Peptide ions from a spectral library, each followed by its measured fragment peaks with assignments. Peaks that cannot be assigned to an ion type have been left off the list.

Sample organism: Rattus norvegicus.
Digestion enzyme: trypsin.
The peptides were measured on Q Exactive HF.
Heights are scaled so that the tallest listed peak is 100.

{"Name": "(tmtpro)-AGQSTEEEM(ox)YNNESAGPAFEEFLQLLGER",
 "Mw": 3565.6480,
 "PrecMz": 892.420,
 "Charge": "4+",
 "m_z": [2001.832, 1803.764, 1786.745, 1739.767, 1674.724, 1605.827, 1560.681, 1548.805, 1496.683, 1451.755, 1446.638, 1380.717, 1283.574, 1265.563, 1233.648, 1219.574, 1215.634, 1136.539, 1118.528, 1104.605, 1086.589, 1007.497, 975.562, 878.454, 860.442, 828.494, 749.411, 731.401, 715.410, 698.384, 648.364, 630.353, 587.351, 561.331, 474.267, 433.273, 406.161, 376.252, 361.183, 348.256, 304.161, 277.116, 259.092, 249.123, 226.118, 175.119, 169.097, 155.081, 141.102, 136.076, 120.081],
 "I": [11, 49, 22, 13, 13, 18, 11, 27, 12, 13, 24, 36, 53, 13, 63, 11, 10, 73, 12, 73, 11, 74, 77, 79, 25, 80, 45, 32, 86, 14, 38, 17, 58, 54, 50, 12, 13, 22, 89, 11, 11, 24, 23, 11, 14, 35, 14, 11, 10, 25, 100],
 "annotation": ["b16-17", "b13", "b13-17", "b13-64", "b12", "y14", "b11", "y13", "b11-64", "y12", "b10", "y11", "b9", "b9-18", "y10", "b9-64", "y10-18", "b8", "b8-18", "y9", "y9-18", "b7", "y8", "b6", "b6-18", "y7", "b5", "b5-18", "y6", "y6-17", "b4", "b4-18", "y5", "b3", "y4", "b2", "int. FEE", "b1", "y3", "a1", "y2", "int. FE", "int. EE", "int. FE-28", "int. AGP", "y1", "int. PA", "int. GP", "int. PA-28", "Imm-Y", "Imm-F"]}
Probability correct: 99%